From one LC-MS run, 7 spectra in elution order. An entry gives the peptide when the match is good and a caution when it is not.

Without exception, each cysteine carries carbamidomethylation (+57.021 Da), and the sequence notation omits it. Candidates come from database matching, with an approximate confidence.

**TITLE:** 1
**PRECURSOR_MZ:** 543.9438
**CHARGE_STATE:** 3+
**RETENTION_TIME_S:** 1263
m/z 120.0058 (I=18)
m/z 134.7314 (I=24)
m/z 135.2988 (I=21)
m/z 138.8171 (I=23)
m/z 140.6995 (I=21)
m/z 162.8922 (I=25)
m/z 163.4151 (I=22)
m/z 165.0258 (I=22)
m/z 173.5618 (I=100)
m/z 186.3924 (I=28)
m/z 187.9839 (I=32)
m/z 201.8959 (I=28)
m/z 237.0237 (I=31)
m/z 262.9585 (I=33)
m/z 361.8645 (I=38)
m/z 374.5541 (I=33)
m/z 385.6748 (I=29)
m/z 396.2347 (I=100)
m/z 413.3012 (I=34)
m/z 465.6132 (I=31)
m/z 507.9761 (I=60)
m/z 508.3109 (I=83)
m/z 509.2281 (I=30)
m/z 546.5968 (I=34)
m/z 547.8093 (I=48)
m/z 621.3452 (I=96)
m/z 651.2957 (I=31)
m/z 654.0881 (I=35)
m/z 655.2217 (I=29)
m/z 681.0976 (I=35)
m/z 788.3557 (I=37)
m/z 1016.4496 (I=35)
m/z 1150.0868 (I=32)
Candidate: no peptide assigned

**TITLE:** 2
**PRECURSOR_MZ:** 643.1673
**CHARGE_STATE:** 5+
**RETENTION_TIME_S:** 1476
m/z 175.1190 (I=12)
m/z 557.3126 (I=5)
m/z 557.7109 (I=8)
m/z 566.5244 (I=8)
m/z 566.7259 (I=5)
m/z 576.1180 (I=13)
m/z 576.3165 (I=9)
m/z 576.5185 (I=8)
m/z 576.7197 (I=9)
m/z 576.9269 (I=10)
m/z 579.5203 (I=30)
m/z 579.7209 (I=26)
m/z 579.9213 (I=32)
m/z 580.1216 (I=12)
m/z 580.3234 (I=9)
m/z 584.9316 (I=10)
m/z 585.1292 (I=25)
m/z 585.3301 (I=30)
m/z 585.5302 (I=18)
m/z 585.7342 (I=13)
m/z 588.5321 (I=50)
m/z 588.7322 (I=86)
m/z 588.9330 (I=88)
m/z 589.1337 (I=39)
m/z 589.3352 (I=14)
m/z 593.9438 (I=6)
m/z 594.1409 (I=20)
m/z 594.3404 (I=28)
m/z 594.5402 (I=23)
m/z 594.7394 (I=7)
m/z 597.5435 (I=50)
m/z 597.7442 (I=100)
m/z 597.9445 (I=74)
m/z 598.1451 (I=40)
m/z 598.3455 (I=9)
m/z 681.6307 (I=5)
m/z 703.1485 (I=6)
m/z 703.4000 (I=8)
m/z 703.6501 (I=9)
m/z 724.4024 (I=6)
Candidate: unassigned

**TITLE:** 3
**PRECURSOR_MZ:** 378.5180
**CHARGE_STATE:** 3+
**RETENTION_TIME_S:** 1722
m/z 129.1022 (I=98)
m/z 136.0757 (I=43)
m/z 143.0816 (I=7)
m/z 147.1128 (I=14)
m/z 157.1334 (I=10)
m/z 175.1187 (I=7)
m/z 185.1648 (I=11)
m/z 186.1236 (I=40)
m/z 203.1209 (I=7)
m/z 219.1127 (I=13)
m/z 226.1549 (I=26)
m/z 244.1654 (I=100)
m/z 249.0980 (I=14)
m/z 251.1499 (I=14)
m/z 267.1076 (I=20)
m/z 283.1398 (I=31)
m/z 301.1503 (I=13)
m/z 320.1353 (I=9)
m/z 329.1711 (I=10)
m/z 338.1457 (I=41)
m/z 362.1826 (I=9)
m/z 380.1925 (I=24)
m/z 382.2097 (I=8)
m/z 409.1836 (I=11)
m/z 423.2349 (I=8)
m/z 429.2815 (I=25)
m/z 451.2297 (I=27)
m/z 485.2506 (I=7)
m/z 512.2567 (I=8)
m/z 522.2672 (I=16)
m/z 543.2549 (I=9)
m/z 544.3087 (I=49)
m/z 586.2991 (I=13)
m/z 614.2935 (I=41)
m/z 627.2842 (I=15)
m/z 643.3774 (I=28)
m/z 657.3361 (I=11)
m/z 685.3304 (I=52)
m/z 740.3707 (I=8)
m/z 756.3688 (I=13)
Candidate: no reliable match
Part of the spectrum fits: AAEHLYAIVDGKPK [z=4] - 143.0816 = b_2; 147.1128 = y_1; 244.1654 = y_2; 409.1836 = b_4; 429.2815 = y_4; 522.2672 = b_5; 544.3087 = y_5; 643.3774 = y_6; 685.3304 = b_6; 756.3688 = b_7

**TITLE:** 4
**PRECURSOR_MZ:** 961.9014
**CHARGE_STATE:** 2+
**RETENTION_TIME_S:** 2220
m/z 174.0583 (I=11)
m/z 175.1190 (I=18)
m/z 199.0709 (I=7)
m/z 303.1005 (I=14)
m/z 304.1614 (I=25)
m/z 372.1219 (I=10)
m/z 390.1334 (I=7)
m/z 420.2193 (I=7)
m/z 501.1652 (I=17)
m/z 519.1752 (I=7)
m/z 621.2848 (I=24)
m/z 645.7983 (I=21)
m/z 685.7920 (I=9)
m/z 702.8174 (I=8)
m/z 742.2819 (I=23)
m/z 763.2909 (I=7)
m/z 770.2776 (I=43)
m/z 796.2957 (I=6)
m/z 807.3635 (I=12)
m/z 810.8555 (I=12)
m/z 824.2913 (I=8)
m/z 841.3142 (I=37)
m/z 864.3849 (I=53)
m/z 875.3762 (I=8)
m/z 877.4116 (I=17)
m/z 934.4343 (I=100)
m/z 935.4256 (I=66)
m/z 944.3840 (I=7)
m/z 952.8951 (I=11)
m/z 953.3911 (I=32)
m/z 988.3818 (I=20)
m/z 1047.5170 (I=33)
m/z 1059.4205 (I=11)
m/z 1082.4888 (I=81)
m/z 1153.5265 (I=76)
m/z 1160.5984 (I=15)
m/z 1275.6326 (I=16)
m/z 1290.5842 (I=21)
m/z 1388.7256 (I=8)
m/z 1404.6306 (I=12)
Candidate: unknown
Part of the spectrum fits: DQGSM[Oxidation]LDLIGGGSQQSASR [z=2] - 175.1190 = y_1; 420.2193 = y_4; 763.2909 = b_7; 877.4116 = y_9; 934.4343 = y_10; 1047.5170 = y_11; 1160.5984 = y_12; 1275.6326 = y_13

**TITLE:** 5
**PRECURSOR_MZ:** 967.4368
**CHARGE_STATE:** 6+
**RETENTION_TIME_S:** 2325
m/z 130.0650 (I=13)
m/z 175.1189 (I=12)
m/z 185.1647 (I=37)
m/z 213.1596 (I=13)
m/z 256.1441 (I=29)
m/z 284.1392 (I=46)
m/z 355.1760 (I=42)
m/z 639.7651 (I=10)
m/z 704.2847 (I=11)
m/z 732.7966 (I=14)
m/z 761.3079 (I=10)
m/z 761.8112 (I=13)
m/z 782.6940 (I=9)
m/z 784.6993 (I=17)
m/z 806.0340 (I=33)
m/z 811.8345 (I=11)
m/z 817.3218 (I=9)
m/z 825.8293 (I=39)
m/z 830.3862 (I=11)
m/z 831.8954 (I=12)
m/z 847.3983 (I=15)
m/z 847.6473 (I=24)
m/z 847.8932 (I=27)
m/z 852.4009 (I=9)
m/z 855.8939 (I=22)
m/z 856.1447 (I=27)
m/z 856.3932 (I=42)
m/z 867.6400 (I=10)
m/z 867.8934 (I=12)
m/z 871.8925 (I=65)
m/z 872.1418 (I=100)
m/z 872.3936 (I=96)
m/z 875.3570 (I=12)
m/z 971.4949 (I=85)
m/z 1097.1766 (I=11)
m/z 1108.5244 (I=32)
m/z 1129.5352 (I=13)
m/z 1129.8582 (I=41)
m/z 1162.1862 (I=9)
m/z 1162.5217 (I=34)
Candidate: unassigned

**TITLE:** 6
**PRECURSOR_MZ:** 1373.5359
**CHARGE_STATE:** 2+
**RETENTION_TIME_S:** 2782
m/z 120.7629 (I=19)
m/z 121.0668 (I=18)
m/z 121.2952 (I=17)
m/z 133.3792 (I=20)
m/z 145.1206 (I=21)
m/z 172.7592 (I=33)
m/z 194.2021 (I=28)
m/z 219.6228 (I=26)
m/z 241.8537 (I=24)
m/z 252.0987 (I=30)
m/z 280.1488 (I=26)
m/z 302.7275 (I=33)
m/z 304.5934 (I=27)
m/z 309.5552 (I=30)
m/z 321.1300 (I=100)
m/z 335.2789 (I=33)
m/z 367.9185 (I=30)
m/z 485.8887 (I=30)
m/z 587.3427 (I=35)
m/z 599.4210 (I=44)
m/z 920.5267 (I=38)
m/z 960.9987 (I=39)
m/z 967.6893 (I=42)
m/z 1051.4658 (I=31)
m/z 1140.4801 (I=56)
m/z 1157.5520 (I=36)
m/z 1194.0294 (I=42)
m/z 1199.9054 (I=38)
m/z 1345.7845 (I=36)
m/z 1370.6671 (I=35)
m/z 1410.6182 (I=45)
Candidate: no peptide assigned

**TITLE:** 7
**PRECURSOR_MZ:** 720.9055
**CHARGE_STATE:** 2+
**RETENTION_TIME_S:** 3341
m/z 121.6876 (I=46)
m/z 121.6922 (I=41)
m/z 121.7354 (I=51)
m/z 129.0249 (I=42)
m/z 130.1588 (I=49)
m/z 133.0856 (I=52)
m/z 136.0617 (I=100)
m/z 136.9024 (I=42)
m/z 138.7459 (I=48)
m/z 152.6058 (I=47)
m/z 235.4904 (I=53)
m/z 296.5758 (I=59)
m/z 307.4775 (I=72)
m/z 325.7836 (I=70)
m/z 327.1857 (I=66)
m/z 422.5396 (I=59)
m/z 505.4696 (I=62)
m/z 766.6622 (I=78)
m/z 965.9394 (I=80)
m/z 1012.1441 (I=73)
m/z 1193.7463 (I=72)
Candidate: CSSALVLLFRFK, probability 0.50
Interpreted peaks: 1193.7463 = y_10

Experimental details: Protease used: trypsin. The experiment used Orbitrap Fusion as its mass spectrometer.